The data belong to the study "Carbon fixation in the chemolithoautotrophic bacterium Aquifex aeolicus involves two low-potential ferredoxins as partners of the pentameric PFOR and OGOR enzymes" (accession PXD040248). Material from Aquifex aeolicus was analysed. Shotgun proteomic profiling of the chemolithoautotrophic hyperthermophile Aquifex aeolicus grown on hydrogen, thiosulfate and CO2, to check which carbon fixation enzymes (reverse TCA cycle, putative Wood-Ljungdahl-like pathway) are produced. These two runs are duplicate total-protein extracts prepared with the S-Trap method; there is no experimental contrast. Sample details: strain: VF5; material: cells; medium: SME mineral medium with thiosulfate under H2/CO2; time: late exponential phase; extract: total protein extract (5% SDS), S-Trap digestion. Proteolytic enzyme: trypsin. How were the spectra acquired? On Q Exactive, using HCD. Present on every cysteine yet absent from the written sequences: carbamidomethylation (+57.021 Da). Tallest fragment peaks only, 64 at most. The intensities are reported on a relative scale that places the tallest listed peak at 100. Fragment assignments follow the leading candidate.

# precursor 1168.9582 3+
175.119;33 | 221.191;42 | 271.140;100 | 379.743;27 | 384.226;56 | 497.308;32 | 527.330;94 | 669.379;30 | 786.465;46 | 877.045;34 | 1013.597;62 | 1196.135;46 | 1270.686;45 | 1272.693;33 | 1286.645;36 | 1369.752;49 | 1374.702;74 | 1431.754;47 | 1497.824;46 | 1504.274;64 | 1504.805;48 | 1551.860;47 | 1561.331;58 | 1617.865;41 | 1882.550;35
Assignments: nothing assigned
Suggested sequence: unassigned